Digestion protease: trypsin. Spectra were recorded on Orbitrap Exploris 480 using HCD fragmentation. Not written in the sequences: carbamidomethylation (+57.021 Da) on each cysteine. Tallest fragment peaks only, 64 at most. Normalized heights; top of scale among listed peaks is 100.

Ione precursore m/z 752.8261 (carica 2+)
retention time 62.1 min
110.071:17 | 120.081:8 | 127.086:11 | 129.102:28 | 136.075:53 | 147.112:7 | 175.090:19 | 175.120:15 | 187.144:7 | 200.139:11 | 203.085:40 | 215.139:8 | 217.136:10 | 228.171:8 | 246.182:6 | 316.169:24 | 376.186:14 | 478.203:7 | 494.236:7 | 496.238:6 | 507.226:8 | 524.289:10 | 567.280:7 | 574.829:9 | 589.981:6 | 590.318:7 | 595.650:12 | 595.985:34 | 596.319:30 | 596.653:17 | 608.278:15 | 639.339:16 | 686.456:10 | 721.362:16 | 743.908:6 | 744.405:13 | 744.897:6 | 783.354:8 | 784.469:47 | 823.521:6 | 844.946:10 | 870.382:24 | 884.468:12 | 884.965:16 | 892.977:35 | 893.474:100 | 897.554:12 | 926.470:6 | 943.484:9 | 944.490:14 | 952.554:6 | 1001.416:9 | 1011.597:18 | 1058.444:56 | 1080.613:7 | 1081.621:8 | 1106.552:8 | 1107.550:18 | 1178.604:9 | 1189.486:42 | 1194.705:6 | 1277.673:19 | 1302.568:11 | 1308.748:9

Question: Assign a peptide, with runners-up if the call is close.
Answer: AMIMGMSSEAGYEK
How sure: 0.99

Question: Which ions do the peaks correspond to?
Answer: 129.10 is y1-18 | 136.08 is Y immonium | 147.11 is y1 | 175.09 is a2 | 203.09 is b2 | 316.17 is b3 | 496.24 is y4 | 567.28 is y5 | 783.35 is y7 | 870.38 is y8 | 1001.42 is y9 | 1058.44 is y10 | 1189.49 is y11 | 1302.57 is y12
Probably mixed in: LTNGKEVNSYIPGEGHNLQEHSIVLVR/4 at m/z 751.65, with 175.12 is y1 | 215.14 is b2 | 686.46 is y6 | 943.48 is b9 | 952.55 is y8 | 1080.61 is y9 | 1106.55 is b10